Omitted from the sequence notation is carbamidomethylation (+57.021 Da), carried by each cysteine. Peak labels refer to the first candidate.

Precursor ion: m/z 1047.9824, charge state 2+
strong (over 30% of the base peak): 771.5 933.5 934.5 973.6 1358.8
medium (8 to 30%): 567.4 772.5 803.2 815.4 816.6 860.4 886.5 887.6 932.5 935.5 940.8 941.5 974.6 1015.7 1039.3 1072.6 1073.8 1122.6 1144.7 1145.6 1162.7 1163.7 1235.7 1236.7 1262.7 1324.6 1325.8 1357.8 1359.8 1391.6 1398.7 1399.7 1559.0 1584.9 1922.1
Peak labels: y5 = 567.4, y7 +GF = 771.5, y8 +N[Deamidated] = 886.5, y9 +S = 973.6, y10 +V = 1072.6, y11 +Y = 1235.7, y12 +Y = 1398.7, y14 +GE = 1584.9, b7 = 860.4, b9 +YV = 1122.6, b11 +SN[Deamidated] = 1324.6, precursor-H2O²⁺ = 1039.3, y7 isotope = 772.5, y9 isotope = 974.6, y10 isotope = 1073.8, y11 isotope = 1236.7, b11 isotope = 1325.8, y12 isotope = 1399.7
Ranking: {"YAEFGEYYVSN[Deamidated]GFGVVHR": "strong"}
Elemental formula: C98H131N23O29 | Calculated monoisotopic mass: 2093.9483 Da | Mass error: +0.9 ppm | Explained intensity: 44% | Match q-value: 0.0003 | From protein: Phosphoglycerate kinase (pgk, U1F9C7) | Location: 137-154 | Measured neutral mass: 2093.950 Da | Order not shown by the fragments: Y1-F4, G5-E6, G12-F13, G14-R18

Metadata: The sample is from Cutibacterium granulosum DSM 20700. Digest: trypsin. Precursors were fragmented using CID; instrument: Orbitrap Fusion Lumos. Fragment tolerance: 0.5 m/z.